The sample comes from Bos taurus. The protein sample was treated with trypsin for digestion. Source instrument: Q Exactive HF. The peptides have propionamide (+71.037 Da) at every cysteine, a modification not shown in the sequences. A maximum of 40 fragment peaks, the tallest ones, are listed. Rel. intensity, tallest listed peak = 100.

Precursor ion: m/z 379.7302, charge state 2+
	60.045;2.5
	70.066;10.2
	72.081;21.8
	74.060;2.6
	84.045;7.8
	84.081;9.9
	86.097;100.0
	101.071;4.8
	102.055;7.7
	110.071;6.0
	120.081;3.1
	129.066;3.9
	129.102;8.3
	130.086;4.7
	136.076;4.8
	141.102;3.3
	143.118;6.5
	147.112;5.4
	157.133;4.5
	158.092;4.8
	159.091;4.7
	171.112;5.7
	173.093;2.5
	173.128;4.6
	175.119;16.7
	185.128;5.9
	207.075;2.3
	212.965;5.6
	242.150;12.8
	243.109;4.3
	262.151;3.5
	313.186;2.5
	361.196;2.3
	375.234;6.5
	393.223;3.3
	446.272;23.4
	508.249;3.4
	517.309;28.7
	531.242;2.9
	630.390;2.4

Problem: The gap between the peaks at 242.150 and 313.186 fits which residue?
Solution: The two peaks differ by 71.036; this matches alanine (A), residue mass 71.037.

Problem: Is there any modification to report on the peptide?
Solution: No, nothing to report.

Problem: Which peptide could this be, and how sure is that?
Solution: AGLAAISR
Match confidence: 99%
Also possible: n/a

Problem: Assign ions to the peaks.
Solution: 60.05: imm S, 86.10: imm L/I, 101.07: a2, 129.07: b2, 143.12: int. GL-CO, 157.13: int. LA-CO, 158.09: y1-NH3, 171.11: int. GL, 175.12: y1, 185.13: int. LA, 242.15: b3, 262.15: y2, 313.19: b4, 375.23: y3, 446.27: y4, 517.31: y5, 630.39: y6

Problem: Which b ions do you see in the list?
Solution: b2, b3 and b4.